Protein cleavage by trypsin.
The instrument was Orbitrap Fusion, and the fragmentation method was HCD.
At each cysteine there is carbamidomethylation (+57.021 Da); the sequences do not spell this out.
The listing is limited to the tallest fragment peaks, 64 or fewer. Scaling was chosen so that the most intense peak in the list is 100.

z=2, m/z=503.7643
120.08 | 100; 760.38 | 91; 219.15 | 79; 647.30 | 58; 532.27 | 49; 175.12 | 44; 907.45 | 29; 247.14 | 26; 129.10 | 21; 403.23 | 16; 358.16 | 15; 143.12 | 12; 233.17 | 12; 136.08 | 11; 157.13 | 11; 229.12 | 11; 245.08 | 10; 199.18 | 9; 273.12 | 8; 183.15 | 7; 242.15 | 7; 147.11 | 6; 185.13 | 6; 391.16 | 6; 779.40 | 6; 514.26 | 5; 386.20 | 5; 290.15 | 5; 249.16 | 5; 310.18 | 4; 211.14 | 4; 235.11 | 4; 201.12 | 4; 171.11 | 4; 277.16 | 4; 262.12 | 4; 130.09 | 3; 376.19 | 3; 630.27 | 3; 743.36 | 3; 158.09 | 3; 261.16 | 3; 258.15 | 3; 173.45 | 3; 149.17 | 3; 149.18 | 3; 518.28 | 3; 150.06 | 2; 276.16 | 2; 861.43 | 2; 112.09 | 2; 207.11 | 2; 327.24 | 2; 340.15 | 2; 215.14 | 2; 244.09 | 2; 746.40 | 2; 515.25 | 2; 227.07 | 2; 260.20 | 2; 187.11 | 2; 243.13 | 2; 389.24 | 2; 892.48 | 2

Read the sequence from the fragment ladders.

Neutral precursor mass: 1005.514 Da, from m/z 503.7643 at charge 2+.

The y series is read from the C-terminus and starts from water plus a proton (19.018):
y1 175.12: +156.10 = R
y2 290.15: +115.03 = D
y3 403.23: +113.08 = L/I
y4 532.27: +129.04 = E
y5 647.30: +115.03 = D
y6 760.38: +113.08 = L/I
y7 907.45: +147.07 = F
Interval from the last y ion to the full peptide (MH+): 99.07 = V

Match = VFLDEIDR, mass (calc.) = 1005.513 Da. Note that the steps do not separate L from I.

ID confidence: near certain
Fragment annotation:
ion	m/z
R-NH3 immonium	112.09
F immonium	120.08
y1-NH3	158.09
y1	175.12
LD-CO internal	201.12
EI-CO internal	215.14
a2	219.15
DE-H2O internal	227.07
LD internal	229.12
FL-CO internal	233.17
EI internal	243.13
DE internal	245.08
b2	247.14
FL internal	261.16
y2-NH3	273.12
y2	290.15
LDE-H2O internal	340.15
LDE internal	358.16
FLD internal	376.19
y3-NH3	386.20
y3	403.23
y4-H2O	514.26
y4-NH3	515.25
y4	532.27
y5-NH3	630.27
y5	647.30
y6-NH3	743.36
y6	760.38
y7	907.45